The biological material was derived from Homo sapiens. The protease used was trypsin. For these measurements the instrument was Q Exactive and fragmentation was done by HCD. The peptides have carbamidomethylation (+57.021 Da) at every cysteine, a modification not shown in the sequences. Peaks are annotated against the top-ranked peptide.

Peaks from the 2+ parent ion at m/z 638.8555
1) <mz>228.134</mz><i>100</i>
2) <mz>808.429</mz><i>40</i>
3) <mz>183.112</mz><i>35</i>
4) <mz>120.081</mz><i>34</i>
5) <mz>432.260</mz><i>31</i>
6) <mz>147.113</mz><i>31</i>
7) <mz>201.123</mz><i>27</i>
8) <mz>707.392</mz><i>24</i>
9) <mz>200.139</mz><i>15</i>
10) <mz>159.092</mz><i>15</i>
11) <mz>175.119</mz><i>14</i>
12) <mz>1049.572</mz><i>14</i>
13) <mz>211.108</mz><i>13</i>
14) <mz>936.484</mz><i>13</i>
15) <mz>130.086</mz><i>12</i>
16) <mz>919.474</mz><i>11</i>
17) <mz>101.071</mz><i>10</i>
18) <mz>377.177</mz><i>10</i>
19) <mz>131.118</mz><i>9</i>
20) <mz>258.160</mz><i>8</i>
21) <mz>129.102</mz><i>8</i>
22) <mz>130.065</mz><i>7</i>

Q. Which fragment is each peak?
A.
mz,ion
147.11,y1 +K
432.26,y3 +WV
707.39,y5 +FQ
808.43,y6 +T
936.48,y7 +Q
1049.57,y8 +L
228.13,b2 +LN
129.10,y1-H2O
130.09,y1-NH3
919.47,y7-NH3
211.11,b2-NH3
200.14,a2
101.07,immonium Q
120.08,immonium F
159.09,immonium W

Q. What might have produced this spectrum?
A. LNLQTFQWVK (confidence 99%)

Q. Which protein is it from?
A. Kelch domain-containing protein 10 (KLHDC10, Q6PID8), residues 346 to 355.

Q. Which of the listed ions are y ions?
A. y1, y3, y5, y6, y7 and y8.

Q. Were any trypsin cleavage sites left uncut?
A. Zero missed sites.